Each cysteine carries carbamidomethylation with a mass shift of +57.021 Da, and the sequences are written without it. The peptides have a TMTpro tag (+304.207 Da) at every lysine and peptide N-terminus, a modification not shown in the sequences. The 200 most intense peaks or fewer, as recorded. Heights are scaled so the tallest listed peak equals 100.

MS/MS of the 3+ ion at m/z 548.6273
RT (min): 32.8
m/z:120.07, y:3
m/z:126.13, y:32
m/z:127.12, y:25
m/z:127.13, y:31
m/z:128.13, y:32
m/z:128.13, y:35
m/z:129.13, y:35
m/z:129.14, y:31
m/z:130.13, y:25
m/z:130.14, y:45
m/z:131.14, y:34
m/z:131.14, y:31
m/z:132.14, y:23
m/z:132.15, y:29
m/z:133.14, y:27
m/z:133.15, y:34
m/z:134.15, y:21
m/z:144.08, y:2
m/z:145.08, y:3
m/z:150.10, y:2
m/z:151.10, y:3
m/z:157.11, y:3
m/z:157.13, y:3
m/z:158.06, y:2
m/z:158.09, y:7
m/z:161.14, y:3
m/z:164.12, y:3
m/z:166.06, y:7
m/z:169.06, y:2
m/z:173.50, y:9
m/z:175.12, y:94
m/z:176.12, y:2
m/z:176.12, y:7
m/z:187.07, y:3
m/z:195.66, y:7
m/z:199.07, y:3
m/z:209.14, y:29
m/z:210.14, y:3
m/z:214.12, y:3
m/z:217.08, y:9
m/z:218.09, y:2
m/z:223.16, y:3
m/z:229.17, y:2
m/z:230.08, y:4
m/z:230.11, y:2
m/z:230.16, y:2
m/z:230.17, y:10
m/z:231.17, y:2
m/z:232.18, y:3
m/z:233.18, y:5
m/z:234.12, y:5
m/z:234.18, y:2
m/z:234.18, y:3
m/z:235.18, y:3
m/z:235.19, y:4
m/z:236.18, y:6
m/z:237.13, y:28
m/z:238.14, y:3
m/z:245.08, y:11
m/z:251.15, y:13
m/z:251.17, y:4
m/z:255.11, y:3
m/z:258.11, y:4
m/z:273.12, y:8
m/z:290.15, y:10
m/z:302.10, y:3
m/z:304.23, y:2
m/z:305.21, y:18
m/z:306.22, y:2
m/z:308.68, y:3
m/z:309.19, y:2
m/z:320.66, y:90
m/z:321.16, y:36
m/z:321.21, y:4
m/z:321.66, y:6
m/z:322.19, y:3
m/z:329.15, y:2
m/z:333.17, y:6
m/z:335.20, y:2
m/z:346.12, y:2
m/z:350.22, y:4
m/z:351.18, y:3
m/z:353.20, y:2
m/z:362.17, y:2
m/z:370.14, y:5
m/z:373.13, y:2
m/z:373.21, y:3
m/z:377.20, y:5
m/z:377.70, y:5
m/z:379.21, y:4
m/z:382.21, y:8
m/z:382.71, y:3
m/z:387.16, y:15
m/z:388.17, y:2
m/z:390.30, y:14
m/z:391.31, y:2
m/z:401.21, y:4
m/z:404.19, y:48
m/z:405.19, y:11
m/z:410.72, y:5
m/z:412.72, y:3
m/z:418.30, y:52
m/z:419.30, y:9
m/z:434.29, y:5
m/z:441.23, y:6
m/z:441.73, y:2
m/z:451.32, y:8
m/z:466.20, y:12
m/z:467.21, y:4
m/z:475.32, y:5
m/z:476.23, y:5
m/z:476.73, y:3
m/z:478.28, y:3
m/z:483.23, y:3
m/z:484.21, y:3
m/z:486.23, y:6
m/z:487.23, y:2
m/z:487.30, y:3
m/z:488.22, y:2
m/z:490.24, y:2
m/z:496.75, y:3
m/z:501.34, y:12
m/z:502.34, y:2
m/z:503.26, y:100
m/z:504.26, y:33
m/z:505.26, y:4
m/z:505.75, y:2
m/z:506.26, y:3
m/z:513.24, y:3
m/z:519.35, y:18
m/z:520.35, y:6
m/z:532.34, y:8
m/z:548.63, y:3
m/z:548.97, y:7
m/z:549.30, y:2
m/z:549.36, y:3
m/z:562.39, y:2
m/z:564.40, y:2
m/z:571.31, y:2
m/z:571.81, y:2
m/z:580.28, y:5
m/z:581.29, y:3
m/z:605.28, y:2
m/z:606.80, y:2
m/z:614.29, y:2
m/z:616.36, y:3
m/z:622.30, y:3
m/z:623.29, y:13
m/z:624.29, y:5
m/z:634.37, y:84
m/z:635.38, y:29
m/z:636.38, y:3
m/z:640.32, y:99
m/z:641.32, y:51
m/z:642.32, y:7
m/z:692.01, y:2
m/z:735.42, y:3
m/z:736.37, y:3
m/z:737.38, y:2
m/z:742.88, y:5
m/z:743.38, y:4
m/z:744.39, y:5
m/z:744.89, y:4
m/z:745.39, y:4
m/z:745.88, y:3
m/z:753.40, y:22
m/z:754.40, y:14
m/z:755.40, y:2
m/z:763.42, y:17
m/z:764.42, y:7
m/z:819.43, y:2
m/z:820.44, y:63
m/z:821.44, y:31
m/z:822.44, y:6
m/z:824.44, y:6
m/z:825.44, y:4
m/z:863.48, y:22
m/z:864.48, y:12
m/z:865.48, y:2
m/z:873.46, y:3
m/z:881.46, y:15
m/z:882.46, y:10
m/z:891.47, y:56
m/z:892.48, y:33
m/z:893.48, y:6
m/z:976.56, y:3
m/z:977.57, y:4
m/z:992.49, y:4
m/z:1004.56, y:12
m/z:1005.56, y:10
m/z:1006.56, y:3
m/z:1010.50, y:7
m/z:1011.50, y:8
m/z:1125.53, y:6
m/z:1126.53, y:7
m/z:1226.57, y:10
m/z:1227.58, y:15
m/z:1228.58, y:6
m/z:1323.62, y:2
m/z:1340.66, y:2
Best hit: LTDEGAIHVNDR (prob. 0.99)
Modifications: only the fixed ones; Elemental formula: C63[13C]7H115N19[15N]2O24; Monoisotopic mass: 1642.8599 Da; Bonds covered: 11 of 11; Precursor neutral mass: 1642.860 Da
Ion assignments: [(175.12, "y(1)+"), (290.15, "y(2)+"), (404.19, "y(3)+"), (503.26, "y(4)+"), (640.32, "y(5)+"), (320.66, "y(5)++"), (753.40, "y(6)+"), (377.20, "y(6)++"), (824.44, "y(7)+"), (412.72, "y(7)++"), (881.46, "y(8)+"), (441.23, "y(8)++"), (1010.50, "y(9)+"), (505.75, "y(9)++"), (1125.53, "y(10)+"), (1226.57, "y(11)+"), (418.30, "b(1)+"), (519.35, "b(2)+"), (634.37, "b(3)+"), (763.42, "b(4)+"), (820.44, "b(5)+"), (891.47, "b(6)+"), (1004.56, "b(7)+"), (571.31, "b(8)++"), (157.11, "y(1)-H2O+"), (158.09, "y(1)-NH3+"), (273.12, "y(2)-NH3+"), (387.16, "y(3)-NH3+"), (486.23, "y(4)-NH3+"), (622.30, "y(5)-H2O+"), (623.29, "y(5)-NH3+"), (736.37, "y(6)-NH3+"), (992.49, "y(9)-H2O+"), (496.75, "y(9)-H2O++"), (605.28, "y(11)-NH3++"), (501.34, "b(2)-H2O+"), (616.36, "b(3)-H2O+"), (873.46, "b(6)-H2O+"), (390.30, "a(1)+"), (735.42, "a(4)+"), (863.48, "a(6)+"), (976.56, "a(7)+"), (548.63, "precursor+++"), (822.44, "precursor++"), (169.06, "internal EG-H2O"), (187.07, "internal EG"), (199.07, "internal TD-H2O"), (209.14, "internal HV-CO"), (214.12, "internal VN"), (217.08, "internal TD"), (223.16, "internal IH-CO"), (230.08, "internal ND"), (237.13, "internal HV"), (245.08, "internal DE"), (251.15, "internal IH"), (258.11, "internal EGA"), (302.10, "internal DEG"), (322.19, "internal AIH"), (329.15, "internal VND"), (346.12, "internal TDE"), (350.22, "internal IHV"), (351.18, "internal HVN"), (373.13, "internal DEGA"), (379.21, "internal GAIH"), (466.20, "internal HVND"), (305.21, "tag ion"), (126.13, "tag reporter"), (127.12, "tag reporter"), (127.13, "tag reporter"), (128.13, "tag reporter"), (128.13, "tag reporter"), (129.13, "tag reporter"), (129.14, "tag reporter"), (130.13, "tag reporter"), (130.14, "tag reporter"), (131.14, "tag reporter"), (131.14, "tag reporter"), (132.14, "tag reporter"), (132.15, "tag reporter"), (133.14, "tag reporter"), (133.15, "tag reporter"), (134.15, "tag reporter"), (176.12, "y(1)+ isotope"), (210.14, "internal HV-CO isotope"), (218.09, "internal TD isotope"), (238.14, "internal HV isotope"), (306.22, "tag ion isotope"), (321.16, "y(5)++ isotope"), (321.66, "y(5)++ 2nd isotope"), (388.17, "y(3)-NH3+ isotope"), (391.31, "a(1)+ isotope"), (405.19, "y(3)+ isotope"), (419.30, "b(1)+ isotope"), (441.73, "y(8)++ isotope"), (467.21, "internal HVND isotope"), (487.23, "y(4)-NH3+ isotope"), (502.34, "b(2)-H2O+ isotope"), (504.26, "y(4)+ isotope"), (505.26, "y(4)+ 2nd isotope"), (520.35, "b(2)+ isotope"), (571.81, "b(8)++ isotope"), (624.29, "y(5)-NH3+ isotope"), (635.38, "b(3)+ isotope"), (636.38, "b(3)+ 2nd isotope"), (641.32, "y(5)+ isotope"), (642.32, "y(5)+ 2nd isotope"), (737.38, "y(6)-NH3+ isotope"), (754.40, "y(6)+ isotope"), (755.40, "y(6)+ 2nd isotope"), (764.42, "b(4)+ isotope"), (821.44, "b(5)+ isotope"), (825.44, "y(7)+ isotope"), (864.48, "a(6)+ isotope"), (865.48, "a(6)+ 2nd isotope"), (882.46, "y(8)+ isotope"), (892.48, "b(6)+ isotope"), (893.48, "b(6)+ 2nd isotope"), (977.57, "a(7)+ isotope"), (1005.56, "b(7)+ isotope"), (1006.56, "b(7)+ 2nd isotope"), (1011.50, "y(9)+ isotope"), (1126.53, "y(10)+ isotope")]

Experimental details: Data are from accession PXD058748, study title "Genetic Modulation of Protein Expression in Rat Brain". Taxon: Rattus norvegicus. Conditions of this sample: material: whole brain. Digestion protease: trypsin. Run on Orbitrap Fusion, fragmented with HCD.